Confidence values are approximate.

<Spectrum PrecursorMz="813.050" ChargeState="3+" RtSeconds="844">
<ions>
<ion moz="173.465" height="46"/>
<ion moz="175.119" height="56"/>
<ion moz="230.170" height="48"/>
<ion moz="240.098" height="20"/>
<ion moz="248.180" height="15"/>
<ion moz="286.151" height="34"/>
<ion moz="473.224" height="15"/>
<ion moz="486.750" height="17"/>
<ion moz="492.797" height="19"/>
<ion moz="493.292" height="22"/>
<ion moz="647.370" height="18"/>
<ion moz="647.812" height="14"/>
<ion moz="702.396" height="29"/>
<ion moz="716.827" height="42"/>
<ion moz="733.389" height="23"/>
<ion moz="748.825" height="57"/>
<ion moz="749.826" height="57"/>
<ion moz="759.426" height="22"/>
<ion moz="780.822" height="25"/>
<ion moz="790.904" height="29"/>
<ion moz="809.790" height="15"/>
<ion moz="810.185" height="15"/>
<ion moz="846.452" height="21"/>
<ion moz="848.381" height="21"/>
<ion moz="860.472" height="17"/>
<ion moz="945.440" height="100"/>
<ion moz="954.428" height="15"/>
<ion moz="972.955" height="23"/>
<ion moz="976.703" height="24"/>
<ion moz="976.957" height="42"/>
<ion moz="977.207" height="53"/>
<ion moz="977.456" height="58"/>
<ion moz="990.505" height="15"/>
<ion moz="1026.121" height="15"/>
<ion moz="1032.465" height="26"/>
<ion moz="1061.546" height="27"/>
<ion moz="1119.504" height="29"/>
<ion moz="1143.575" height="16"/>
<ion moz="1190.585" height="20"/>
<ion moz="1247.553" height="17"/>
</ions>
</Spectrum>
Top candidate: (tmt)-GSIGSAGSSGAEQSSPGSSAAGGGER (confidence 90%)
Chemical formula: C92[13C]4H158N31[15N]O42 | Monoisotopic mass: 2436.1316 Da | Bonds covered: 11 of 25 | Protein's organism: Chaetomium thermophilum | Neutral mass: 2436.128 Da
Assignments: 175.119 -> y1 | 848.381 -> y10 | 945.440 -> y11 | 473.224 -> y11++ | 1032.465 -> y12 | 1119.504 -> y13 | 1247.553 -> y14 | 702.396 -> b6 | 759.426 -> b7 | 846.452 -> b8 | 990.505 -> b10 | 1061.546 -> b11 | 1190.585 -> b12 | 286.151 -> y2-H2O | 230.170 -> whole tag

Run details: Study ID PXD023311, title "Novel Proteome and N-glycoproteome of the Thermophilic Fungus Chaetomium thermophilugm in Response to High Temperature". The analysed material came from Thermochaetoides thermophila. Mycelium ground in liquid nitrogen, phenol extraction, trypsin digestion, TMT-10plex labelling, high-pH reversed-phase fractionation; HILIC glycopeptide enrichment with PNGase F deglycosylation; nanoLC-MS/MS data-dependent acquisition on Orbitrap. The proteins had been digested by trypsin. The peptide ions were fragmented by HCD; the mass spectrometer was Q Exactive Plus.